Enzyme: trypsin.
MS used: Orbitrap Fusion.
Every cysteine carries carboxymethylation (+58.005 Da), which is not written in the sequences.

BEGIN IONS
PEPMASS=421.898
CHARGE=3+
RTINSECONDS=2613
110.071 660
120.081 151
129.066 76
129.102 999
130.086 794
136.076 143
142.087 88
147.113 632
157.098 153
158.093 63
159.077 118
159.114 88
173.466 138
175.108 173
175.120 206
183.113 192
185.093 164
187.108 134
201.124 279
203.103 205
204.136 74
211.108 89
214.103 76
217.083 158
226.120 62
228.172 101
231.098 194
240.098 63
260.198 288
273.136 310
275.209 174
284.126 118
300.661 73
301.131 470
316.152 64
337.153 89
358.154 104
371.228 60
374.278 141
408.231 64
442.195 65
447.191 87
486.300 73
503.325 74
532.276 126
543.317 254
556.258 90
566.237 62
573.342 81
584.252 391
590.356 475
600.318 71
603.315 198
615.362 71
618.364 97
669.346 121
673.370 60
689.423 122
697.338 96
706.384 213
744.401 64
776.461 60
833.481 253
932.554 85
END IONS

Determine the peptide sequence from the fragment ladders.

Precursor m/z = 421.898, charge = 3+, neutral mass = 1262.672 Da.

Reading from the C-terminal end, the y series starts at water plus a proton (19.018):
y1 147.113: +128.095 = K
y2 275.209: +128.096 = K
y3 374.278: +99.069 = V
y4 503.325: +129.047 = E
y5 590.356: +87.031 = S
y6 689.423: +99.067 = V
y7 776.461: +87.038 = S
y8 833.481: +57.020 = G
y9 932.554: +99.073 = V
Mass difference, last y ion to MH+: 331.13 = an unresolved gap

These steps get as far as <331.13>VGSVSEVKK, leaving the gaps open.

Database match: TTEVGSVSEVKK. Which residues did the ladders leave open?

Gap 331.13 -> TTE (331.138)
Total: 1262.672 Da calculated, 1262.672 Da from the precursor.

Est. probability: 99%
Labelled peaks:
y1 147.113
y2 275.209
y3 374.278
y4 503.325
y5 590.356
y6 689.423
y7 776.461
y8 833.481
y9 932.554
b2 203.103
y1-H2O 129.102
y1-NH3 130.086
y4-NH3 486.300
y8-H2O++ 408.231
b2-H2O 185.093
a2 175.108
internal VSE 316.152